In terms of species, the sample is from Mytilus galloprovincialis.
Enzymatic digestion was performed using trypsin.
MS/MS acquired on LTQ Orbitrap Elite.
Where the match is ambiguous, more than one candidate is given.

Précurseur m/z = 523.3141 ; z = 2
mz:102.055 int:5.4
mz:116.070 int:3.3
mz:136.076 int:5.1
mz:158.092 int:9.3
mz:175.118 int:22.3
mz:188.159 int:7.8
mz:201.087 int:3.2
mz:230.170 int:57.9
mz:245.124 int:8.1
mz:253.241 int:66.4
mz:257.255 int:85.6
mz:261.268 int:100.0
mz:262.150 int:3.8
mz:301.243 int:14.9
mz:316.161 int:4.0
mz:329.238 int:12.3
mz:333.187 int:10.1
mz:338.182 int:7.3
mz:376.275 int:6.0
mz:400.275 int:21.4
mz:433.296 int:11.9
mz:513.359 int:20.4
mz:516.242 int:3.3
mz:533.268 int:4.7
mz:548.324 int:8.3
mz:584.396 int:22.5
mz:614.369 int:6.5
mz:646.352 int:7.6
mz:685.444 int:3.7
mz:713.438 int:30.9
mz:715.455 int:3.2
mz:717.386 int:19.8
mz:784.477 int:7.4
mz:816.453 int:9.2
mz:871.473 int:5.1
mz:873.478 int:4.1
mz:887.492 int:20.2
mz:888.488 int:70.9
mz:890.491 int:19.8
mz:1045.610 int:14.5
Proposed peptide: [TMT6plex]-VALAEASR (99%)
Monoisotopic mass: 1044.6130 Da | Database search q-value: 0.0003 | From protein: Tripeptidyl-peptidase 2 (MGAL_10B047648, A0A8B6H8W7) | Position in protein: 143-150
Identified fragments:
102.055 imm E
158.092 y1-17
175.118 y1
230.170 intact tag
245.124 y2-17
262.150 y2
301.243 a1
316.161 y3-17
329.238 b1
333.187 y3
400.275 b2
513.359 b3
516.242 y5-17
533.268 y5
584.396 b4
646.352 y6
685.444 a5
713.438 b5
717.386 y7
784.477 b6